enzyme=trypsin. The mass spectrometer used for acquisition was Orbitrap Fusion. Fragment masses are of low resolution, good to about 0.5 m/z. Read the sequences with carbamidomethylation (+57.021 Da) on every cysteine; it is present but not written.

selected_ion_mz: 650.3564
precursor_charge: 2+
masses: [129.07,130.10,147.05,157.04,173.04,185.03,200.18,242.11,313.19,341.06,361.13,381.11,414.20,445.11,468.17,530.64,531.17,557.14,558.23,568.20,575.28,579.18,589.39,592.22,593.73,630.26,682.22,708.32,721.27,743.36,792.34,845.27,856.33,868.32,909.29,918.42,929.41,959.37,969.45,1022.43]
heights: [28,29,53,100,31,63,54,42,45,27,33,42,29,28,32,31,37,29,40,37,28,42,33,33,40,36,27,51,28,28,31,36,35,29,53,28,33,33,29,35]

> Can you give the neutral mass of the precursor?
The calculation (m/z − 1.00728) × 2 returns 1298.698 Da.

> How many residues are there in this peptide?
Its length is 12 residues.

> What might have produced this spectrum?
  IAGVNHEFATIK (99%)

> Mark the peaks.
147.05 = y1 +K | 361.13 = y3 +TI | 579.18 = y5 +FA | 708.32 = y6 +E | 845.27 = y7 +H | 959.37 = y8 +N | 558.23 = y10++ +GV | 593.73 = y11++ +A | 185.03 = b2 +IA | 341.06 = b4 +GV | 592.22 = b6 +NH | 721.27 = b7 +E | 868.32 = b8 +F | 129.07 = y1-H2O | 414.20 = y4-H2O | 575.28 = b6-NH3 | 1022.43 = b10-H2O | 157.04 = a2 | 242.11 = b3 or y2-H2O

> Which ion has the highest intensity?
The signal at m/z 157.04 corresponds to a2, namely the first 2 residues (IA), charge 1+, minus CO.

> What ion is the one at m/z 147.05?
m/z: 147.05 | Ion: y1 | Description: the last residue (K), charge 1+